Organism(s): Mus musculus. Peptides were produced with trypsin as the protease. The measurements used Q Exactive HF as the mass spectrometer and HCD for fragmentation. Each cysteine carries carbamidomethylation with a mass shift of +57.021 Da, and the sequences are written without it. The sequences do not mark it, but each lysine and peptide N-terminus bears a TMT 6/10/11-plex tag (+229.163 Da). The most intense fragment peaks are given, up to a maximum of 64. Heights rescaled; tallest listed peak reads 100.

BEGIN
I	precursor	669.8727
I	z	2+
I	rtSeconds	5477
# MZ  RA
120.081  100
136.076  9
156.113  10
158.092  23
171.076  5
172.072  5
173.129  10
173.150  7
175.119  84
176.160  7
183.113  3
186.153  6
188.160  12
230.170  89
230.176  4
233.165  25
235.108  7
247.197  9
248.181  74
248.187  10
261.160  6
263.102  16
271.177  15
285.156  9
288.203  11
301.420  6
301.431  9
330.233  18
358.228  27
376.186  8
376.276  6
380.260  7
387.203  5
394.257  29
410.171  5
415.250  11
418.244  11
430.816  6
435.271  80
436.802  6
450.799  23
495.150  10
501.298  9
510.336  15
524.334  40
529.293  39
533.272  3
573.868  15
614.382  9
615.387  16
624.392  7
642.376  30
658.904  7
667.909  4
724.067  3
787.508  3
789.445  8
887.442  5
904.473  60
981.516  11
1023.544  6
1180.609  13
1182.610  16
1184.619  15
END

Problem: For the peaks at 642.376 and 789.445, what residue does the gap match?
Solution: The gap amounts to 147.069; the matching residue is phenylalanine (F) at residue mass 147.068.

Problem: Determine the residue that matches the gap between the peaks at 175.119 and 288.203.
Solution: Measured gap 113.084 versus residue mass 113.084: a match to leucine or isoleucine (L/I).

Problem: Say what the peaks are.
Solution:
175.12: y1+ +R
288.20: y2+ +L
435.27: y3+ +F
981.52: y8+
358.23: b1+ +Q
415.25: b2+ +G
529.29: b3+ +N
642.38: b4+ +L
789.45: b5+ +F
904.47: b6+ +D
158.09: y1-NH3+
271.18: y2-NH3+
418.24: y3-NH3+
533.27: y4-NH3+
887.44: b6-NH3+
330.23: a1+
501.30: a3+
614.38: a4+
172.07: GN internal
233.17: LF-CO internal
235.11: FD-CO internal
261.16: LF internal
263.10: FD internal
285.16: GNL internal
376.19: LFD internal
410.17: FDF internal
120.08: Imm-F
230.17: tag ion

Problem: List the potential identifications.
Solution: QGNLFDFLR (0.99)

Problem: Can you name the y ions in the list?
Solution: y1, y2, y3 and y8.

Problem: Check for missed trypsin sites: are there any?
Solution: No missed cleavages.

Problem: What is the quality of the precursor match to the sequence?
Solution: Taking 669.8720 as the calculated m/z, the error equals +1.0 ppm.

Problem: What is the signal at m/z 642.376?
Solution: The signal at m/z 642.376 is annotated b4+: the first 4 residues (QGNL), charge 1+.